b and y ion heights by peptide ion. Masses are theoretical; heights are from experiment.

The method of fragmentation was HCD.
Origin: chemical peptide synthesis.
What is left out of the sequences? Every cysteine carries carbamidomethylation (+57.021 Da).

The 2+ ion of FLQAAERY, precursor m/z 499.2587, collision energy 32
(182.081 : 10.0) "y1"
(261.160 : 14.0) "b2"
(269.635 : 3.0) "y4++"
(338.182 : 10.0) "y2"
(369.182 : 2.0) "y6++"
(389.218 : 6.0) "b3"
(467.225 : 10.0) "y3"
(538.262 : 25.0) "y4"
(609.299 : 69.0) "y5"
(737.358 : 100.0) "y6"
(816.436 : 1.0) "b7"
(850.442 : 11.0) "y7"

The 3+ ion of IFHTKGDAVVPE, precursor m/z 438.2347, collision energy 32
(148.060 : 10.0) "y1"
(245.113 : 100.0) "y2"
(261.160 : 6.0) "b2"
(398.219 : 14.0) "b3"
(400.208 : 4.0) "b7++"
(435.727 : 13.0) "b8++"
(485.261 : 14.0) "b9++"
(499.266 : 7.0) "b4"
(534.795 : 2.0) "b10++"
(627.361 : 2.0) "b5"
(684.383 : 3.0) "b6"
(799.410 : 5.0) "b7"
(870.447 : 16.0) "b8"
(969.515 : 31.0) "b9"

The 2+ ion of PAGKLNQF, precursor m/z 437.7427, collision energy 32
(166.086 : 84.0) "y1"
(169.097 : 63.0) "b2"
(226.119 : 24.0) "b3"
(291.174 : 7.0) "b6++"
(294.145 : 18.0) "y2"
(354.214 : 38.0) "b4"
(355.203 : 10.0) "b7++"
(408.188 : 16.0) "y3"
(467.298 : 37.0) "b5"
(521.272 : 6.0) "y4"
(581.341 : 24.0) "b6"
(649.367 : 14.0) "y5"
(706.388 : 68.0) "y6"
(709.399 : 10.0) "b7"
(777.425 : 100.0) "y7"

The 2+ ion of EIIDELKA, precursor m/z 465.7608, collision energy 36
(218.150 : 100.0) "y2"
(243.134 : 24.0) "b2"
(331.234 : 34.0) "y3"
(460.277 : 20.0) "y4"
(471.245 : 12.0) "b4"
(575.304 : 66.0) "y5"
(688.388 : 32.0) "y6"

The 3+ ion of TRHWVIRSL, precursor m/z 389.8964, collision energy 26
(110.071 : 5.2) "imm H"
(132.102 : 2.1) "y1"
(198.111 : 10.3) "b3++"
(219.134 : 1.0) "y2"
(258.156 : 24.7) "b2"
(291.151 : 32.0) "b4++"
(294.197 : 1.0) "y5++"
(340.685 : 10.3) "b5++"
(375.235 : 21.7) "y3"
(387.237 : 5.2) "y6++"
(395.215 : 87.6) "b3"
(397.227 : 2.1) "b6++"
(455.767 : 4.1) "y7++"
(488.319 : 100.0) "y4"
(533.817 : 3.1) "y8++"
(581.294 : 18.6) "b4"
(587.388 : 64.9) "y5"
(680.363 : 3.1) "b5"
(773.467 : 12.4) "y6"

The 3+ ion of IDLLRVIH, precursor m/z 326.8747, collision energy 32
(156.077 : 100.0) "y1"
(229.118 : 9.0) "b2"
(269.161 : 8.0) "y2"
(319.211 : 4.0) "y5++"
(342.202 : 2.0) "b3"
(368.229 : 2.0) "y3"
(375.753 : 9.0) "y6++"
(433.266 : 8.0) "y7++"
(524.330 : 9.0) "y4"
(637.414 : 21.0) "y5"
(710.456 : 13.0) "b6"

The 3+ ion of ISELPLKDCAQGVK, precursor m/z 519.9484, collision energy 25
(201.123 : 8.0) "b2"
(330.166 : 5.0) "b3"
(443.250 : 2.0) "b4"
(453.229 : 2.0) "y8++"
(509.771 : 1.0) "y9++"
(558.298 : 45.0) "y10++"
(614.840 : 18.0) "y11++"
(662.329 : 1.0) "y6"
(679.361 : 36.0) "y12++"
(722.877 : 100.0) "y13++"
(777.356 : 3.0) "y7"
(905.451 : 2.0) "y8"
(1115.588 : 3.0) "y10"

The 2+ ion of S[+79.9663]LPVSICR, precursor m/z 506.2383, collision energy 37
(175.119 : 8.0) "y1"
(335.150 : 5.0) "y2"
(366.197 : 31.0) "y6++"
(448.234 : 7.0) "y3"
(535.266 : 100.0) "y4"
(634.334 : 60.0) "y5"
(731.387 : 67.0) "y6"

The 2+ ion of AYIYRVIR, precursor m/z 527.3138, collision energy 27
(175.119 : 100.0) "y1"
(235.108 : 59.0) "b2"
(288.203 : 6.0) "y2"
(348.192 : 13.0) "b3"
(353.722 : 4.0) "y5++"
(383.716 : 2.0) "b6++"
(387.271 : 14.0) "y3"
(410.264 : 15.0) "y6++"
(491.795 : 7.0) "y7++"
(511.255 : 2.0) "b4"
(543.373 : 3.0) "y4"
(667.356 : 9.0) "b5"
(706.436 : 6.0) "y5"
(766.425 : 11.0) "b6"
(819.520 : 6.0) "y6"
(879.509 : 67.0) "b7"

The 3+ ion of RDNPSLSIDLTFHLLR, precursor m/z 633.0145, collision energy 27
(175.119 : 32.0) "y1"
(269.677 : 20.0) "y4++"
(285.635 : 10.0) "b5++"
(288.203 : 16.0) "y2"
(343.211 : 33.0) "y5++"
(385.693 : 25.0) "b7++"
(386.178 : 17.0) "b3"
(393.735 : 18.0) "y6++"
(401.287 : 24.0) "y3"
(442.235 : 9.0) "b8++"
(450.277 : 44.0) "y7++"
(499.749 : 10.0) "b9++"
(507.790 : 33.0) "y8++"
(538.346 : 61.0) "y4"
(556.291 : 12.0) "b10++"
(564.332 : 12.0) "y9++"
(570.263 : 18.0) "b5"
(606.815 : 26.0) "b11++"
(607.848 : 19.0) "y10++"
(683.347 : 61.0) "b6"
(685.414 : 73.0) "y5"
(748.878 : 24.0) "b13++"
(770.379 : 51.0) "b7"
(786.462 : 100.0) "y6"
(805.420 : 23.0) "b14++"
(861.962 : 17.0) "b15++"
(883.463 : 32.0) "b8"
(899.546 : 21.0) "y7"
(998.490 : 79.0) "b9"
(1014.573 : 73.0) "y8"
(1111.574 : 10.0) "b10"
(1127.657 : 15.0) "y9"
(1212.622 : 13.0) "b11"
(1214.689 : 11.0) "y10"
(1359.690 : 12.0) "b12"

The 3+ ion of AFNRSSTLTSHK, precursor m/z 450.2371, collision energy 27
(147.113 : 6.0) "y1"
(219.113 : 10.0) "b2"
(236.629 : 4.0) "y4++"
(245.132 : 1.0) "b4++"
(284.172 : 8.0) "y2"
(288.648 : 1.0) "b5++"
(293.171 : 6.0) "y5++"
(332.164 : 3.0) "b6++"
(343.695 : 5.0) "y6++"
(371.204 : 11.0) "y3"
(382.688 : 2.0) "b7++"
(387.211 : 1.0) "y7++"
(439.230 : 5.0) "b8++"
(472.251 : 46.0) "y4"
(489.257 : 2.0) "b4"
(508.778 : 4.0) "y9++"
(565.799 : 100.0) "y10++"
(576.289 : 4.0) "b5"
(585.336 : 21.0) "y5"
(601.799 : 1.0) "b11++"
(639.333 : 43.0) "y11++"
(663.321 : 10.0) "b6"
(686.383 : 10.0) "y6"
(764.369 : 19.0) "b7"
(773.415 : 5.0) "y7"
(860.447 : 1.0) "y8"
(877.453 : 3.0) "b8"